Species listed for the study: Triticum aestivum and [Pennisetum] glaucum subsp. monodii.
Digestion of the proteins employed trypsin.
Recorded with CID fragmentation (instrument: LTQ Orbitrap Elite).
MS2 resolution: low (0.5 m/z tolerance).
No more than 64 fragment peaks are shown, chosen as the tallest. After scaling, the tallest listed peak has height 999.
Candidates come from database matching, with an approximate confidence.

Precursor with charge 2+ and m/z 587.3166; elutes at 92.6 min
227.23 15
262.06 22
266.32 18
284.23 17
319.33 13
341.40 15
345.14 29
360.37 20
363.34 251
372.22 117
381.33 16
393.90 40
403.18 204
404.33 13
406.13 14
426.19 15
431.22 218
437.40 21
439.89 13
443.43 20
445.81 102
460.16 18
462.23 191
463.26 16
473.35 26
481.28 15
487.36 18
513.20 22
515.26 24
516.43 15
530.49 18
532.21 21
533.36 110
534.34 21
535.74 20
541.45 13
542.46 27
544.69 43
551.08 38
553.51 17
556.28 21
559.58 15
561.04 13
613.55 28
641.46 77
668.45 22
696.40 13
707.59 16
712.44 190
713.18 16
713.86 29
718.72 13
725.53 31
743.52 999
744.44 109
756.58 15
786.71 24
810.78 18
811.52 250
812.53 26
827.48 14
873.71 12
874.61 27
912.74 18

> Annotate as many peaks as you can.
363.34 [y(3)]; 462.23 [y(4)]; 533.36 [y(5)]; 743.52 [y(7)]; 372.22 [y(7) 2+]; 445.81 [y(8) 2+]; 431.22 [b(4)]; 641.46 [b(6)]; 712.44 [b(7)]; 811.52 [b(8)]; 515.26 [y(5)-H2O]; 725.53 [y(7)-H2O]; 403.18 [a(4)]; 463.26 [y(4) isotope]; 534.34 [y(5) isotope]; 744.44 [y(7) isotope]; 812.53 [b(8) isotope]

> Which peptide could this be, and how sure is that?
(pyro)-QTAFPLAVTSR - 0.99